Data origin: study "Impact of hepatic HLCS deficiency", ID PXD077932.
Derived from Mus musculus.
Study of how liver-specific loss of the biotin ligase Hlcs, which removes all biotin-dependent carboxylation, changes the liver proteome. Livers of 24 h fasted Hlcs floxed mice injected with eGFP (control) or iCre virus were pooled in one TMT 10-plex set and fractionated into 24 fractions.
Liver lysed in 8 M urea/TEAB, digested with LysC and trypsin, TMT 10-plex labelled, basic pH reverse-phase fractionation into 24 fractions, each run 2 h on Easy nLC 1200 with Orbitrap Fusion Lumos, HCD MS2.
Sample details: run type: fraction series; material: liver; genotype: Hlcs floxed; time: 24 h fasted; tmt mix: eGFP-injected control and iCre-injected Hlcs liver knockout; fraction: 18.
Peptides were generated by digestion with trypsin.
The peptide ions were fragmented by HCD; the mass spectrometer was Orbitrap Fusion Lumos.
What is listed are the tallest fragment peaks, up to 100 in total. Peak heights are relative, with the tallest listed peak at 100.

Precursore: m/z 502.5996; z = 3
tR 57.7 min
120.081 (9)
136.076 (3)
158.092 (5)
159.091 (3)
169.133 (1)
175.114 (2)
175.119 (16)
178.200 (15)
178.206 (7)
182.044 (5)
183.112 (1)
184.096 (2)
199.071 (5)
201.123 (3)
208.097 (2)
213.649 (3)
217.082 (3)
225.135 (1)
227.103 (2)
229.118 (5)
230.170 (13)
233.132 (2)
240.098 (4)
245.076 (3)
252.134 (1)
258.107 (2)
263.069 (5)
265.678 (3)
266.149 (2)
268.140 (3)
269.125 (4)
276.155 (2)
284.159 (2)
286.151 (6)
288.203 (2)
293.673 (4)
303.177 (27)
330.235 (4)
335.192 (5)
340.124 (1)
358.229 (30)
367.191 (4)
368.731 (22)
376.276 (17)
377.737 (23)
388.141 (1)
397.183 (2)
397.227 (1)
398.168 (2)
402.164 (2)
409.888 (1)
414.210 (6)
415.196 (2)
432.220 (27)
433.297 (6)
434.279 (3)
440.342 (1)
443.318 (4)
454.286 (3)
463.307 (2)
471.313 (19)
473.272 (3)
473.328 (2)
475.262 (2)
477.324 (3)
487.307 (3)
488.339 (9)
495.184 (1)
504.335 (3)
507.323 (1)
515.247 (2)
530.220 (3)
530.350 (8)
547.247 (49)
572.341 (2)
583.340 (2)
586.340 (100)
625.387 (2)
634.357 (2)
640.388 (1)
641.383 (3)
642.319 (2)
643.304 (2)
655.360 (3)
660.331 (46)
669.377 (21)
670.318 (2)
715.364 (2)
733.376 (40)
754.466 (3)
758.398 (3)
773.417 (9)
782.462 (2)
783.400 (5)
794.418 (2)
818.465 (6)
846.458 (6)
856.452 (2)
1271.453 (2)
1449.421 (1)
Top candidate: (tmt)-QLDM(ox)ILDEQR [secure]
Chemical formula: C60[13C]4H109N16[15N]O22S
Theoretical neutral mass: 1504.7758 Da
Mass error: +0.8 ppm
Cleavages seen: 9 of 9
Measured neutral mass: 1504.777 Da
Order taken from the database: none
Identified fragments: y1-NH3 = 158.09, y1 = 175.12, internal-LD-CO = 201.12, internal-DE-CO = 217.08, internal-LD = 229.12, whole tag = 230.17, internal-EQ-H2O = 240.10, internal-DE = 245.08, internal-EQ = 258.11, internal-DM(ox) = 263.07, y2-NH3 = 286.15, y2 = 303.18, a1 = 330.24, b1 = 358.23, y3-H2O = 414.21, y3-NH3 = 415.20, y3 = 432.22, a2 = 443.32, b2-NH3 = 454.29, b2 = 471.31, y4-NH3 = 530.22, y4 = 547.25, b3 = 586.34, y5-H2O = 642.32, y5-NH3 = 643.30, y5 = 660.33, b4-CH4SO = 669.38, b4-H2O = 715.36, b4 = 733.38, y6 = 773.42, b5-CH4SO = 782.46, a5 = 818.47, b5 = 846.46, y7-CH4SO = 856.45